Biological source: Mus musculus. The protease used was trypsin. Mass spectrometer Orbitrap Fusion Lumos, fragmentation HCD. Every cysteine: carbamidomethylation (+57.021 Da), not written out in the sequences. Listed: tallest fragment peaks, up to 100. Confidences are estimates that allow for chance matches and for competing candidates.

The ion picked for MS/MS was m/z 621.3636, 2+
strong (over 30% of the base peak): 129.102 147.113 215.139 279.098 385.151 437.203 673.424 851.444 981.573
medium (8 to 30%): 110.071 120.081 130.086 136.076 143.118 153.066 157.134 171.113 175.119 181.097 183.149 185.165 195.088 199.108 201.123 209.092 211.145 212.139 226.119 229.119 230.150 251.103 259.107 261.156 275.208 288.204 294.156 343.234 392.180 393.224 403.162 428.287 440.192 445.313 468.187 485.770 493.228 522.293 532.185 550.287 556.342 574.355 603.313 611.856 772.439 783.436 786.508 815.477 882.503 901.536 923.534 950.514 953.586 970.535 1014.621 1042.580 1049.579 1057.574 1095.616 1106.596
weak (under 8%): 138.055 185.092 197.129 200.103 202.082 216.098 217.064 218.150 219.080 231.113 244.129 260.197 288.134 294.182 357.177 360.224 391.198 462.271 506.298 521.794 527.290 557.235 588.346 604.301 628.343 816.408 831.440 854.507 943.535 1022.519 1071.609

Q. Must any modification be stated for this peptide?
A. No modification to report.

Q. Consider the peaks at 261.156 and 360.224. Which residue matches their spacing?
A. The two peaks differ by 99.068; this matches valine (V), residue mass 99.068.

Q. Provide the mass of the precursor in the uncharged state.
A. 1240.713 Da, calculated as (m/z − 1.00728) × 2.

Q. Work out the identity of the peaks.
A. y1 = 147.113, y2 = 261.156, y3 = 360.224, y9 = 1071.609, b2 = 171.113, b7 = 783.436, b8 = 882.503, b9 = 981.573, b10 = 1095.616, y1-H2O = 129.102, y1-NH3 = 130.086, y2-NH3 = 244.129, a2 = 143.118, a8 = 854.507

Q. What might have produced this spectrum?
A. GLVDRLEVVNK
Certainty: probable, 95%
Competing matches: -
Looks chimeric with: HGVVPLATYMR/2 at m/z 622.34, with y1 = 175.119, b2 = 195.088, b3 = 294.156, b4 = 393.224, y7 = 851.444, y8 = 950.514, y9 = 1049.579, y10 = 1106.596